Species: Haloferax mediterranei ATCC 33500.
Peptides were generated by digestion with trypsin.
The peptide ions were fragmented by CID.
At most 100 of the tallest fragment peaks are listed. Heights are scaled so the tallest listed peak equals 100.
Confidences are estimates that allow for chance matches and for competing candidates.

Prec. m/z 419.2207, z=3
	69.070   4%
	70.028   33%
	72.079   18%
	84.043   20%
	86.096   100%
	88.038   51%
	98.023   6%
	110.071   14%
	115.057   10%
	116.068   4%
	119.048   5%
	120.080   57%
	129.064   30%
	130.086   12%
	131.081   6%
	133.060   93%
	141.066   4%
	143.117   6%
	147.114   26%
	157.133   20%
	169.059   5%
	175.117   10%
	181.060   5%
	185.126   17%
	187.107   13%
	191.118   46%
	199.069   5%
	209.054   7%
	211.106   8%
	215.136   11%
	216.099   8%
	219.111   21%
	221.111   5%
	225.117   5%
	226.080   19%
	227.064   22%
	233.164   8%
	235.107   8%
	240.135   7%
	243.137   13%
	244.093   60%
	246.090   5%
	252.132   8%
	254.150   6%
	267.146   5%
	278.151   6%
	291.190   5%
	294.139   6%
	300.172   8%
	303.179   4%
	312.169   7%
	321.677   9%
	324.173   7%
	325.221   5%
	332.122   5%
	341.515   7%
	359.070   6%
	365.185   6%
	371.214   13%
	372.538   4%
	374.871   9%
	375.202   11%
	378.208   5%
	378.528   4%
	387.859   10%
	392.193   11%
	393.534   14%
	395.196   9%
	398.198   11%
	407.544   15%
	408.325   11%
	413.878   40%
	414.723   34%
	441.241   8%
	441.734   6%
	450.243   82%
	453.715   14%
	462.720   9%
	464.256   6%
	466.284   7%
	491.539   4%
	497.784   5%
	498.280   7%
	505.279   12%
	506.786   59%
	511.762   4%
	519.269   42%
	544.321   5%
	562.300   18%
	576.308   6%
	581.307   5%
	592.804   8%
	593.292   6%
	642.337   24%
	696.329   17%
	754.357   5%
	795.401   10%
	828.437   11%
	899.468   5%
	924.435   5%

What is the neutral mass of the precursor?
Take the m/z, subtract 1.00728, multiply what remains by 3, and you get 1254.640 Da.

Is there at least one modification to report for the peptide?
No modifications to list.

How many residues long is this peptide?
11 residues in total.

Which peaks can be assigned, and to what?
72.08 Imm-V, 84.04 Imm-Q-NH3, 86.10 Imm-L/I, 88.04 a1, 110.07 Imm-H, 130.09 y1-NH3, 147.11 y1, 187.11 int(SV), 216.10 a2, 226.08 b2-H2O, 227.06 b2-NH3, 244.09 b2, 246.09 int(NM), 278.15 y2, 321.68 y5^2, 371.21 y6^2, 392.19 y3, 414.72 y7^2, 441.24 y8-H2O^2, 441.73 y8-NH3^2, 450.24 y8^2, 497.78 y9-H2O^2, 498.28 y9-NH3^2, 505.28 y4, 506.79 y9^2, 562.30 y10-NH3^2, 642.34 y5, 828.44 y7, 899.47 y8

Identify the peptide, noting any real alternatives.
DQLASVHINMK
Probability correct: 99%

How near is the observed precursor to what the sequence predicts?
Calculation gives m/z 419.2203, hence an error of +1.0 ppm.